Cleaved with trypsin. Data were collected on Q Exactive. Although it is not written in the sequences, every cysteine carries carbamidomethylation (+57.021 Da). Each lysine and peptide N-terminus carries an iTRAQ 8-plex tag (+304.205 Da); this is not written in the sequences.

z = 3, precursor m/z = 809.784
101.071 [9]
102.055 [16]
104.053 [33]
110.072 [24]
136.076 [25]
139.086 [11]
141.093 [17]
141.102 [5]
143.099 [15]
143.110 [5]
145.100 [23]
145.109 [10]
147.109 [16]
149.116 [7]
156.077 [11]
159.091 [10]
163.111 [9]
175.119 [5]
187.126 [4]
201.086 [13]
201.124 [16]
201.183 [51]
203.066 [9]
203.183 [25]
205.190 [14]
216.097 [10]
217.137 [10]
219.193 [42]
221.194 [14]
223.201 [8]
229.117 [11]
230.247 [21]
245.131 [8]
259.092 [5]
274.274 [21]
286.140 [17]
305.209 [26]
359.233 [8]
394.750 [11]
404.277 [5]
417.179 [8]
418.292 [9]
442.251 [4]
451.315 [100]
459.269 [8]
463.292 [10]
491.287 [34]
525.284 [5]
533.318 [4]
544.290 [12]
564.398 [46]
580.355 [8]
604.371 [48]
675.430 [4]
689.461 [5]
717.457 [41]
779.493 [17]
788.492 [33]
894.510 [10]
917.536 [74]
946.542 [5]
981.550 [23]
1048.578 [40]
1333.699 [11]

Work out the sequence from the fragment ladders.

Precursor record: m/z 809.784 | charge 3+ | neutral mass 2426.330 Da.

y series, read from the C-terminus, beginning at water plus a proton (19.018):
y1 451.315: +432.297 = K(+304.21)
y2 564.398: +113.083 = L/I
y4 779.493: +215.095 = perhaps N + T, or Q + S (order unknown)
y5 894.510: +115.017 = D
y6 981.550: +87.040 = S
Spacing between the final y ion and MH+: 1445.79 = residues left unassigned

The b-ion series, read from the N-terminus, with a start of 1.007 (one proton):
b1 491.287: +490.280 = W with the terminal +304.21
b2 604.371: +113.084 = L/I
b3 717.457: +113.086 = L/I
b4 788.492: +71.035 = A
b5 917.536: +129.044 = E
b6 1048.578: +131.042 = M
b? 1333.699: +285.121 = residues left unassigned

Across the two ladders, b 1333.699 to the complement of y 981.550: 113.10 = L/I

Sequence with mass gaps: WLLAEM[285.121]LSD[215.095]LK. Leu and Ile weigh the same, so both are written L.

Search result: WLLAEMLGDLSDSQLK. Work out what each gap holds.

The gap of 285.121 is LGD, calculated 285.132.
The gap of 215.095 is SQ, calculated 215.091.
Whole peptide: calculated 2426.334 Da, measured 2426.330.

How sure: very strong, 99%
Interpreted peaks:
m/z 451.315: y1
m/z 917.536: b5
m/z 604.371: b2
m/z 564.398: y2
m/z 717.457: b3
m/z 1048.578: b6
m/z 491.287: b1
m/z 104.053: immonium M
m/z 788.492: b4
m/z 305.209: intact tag
m/z 981.550: y6
m/z 779.493: y4
m/z 286.140: int LGD
m/z 102.055: immonium E
m/z 201.124: int LS
m/z 201.086: int AE
m/z 1333.699: b9
m/z 229.117: int DL
m/z 463.292: a1
m/z 159.091: immonium W
m/z 894.510: y5
m/z 216.097: int SQ
m/z 217.137: int ML-CO
m/z 101.071: immonium Q
m/z 203.066: int SD
m/z 245.131: int ML
m/z 417.179: int MLGD
m/z 689.461: a3
m/z 675.430: y3-NH3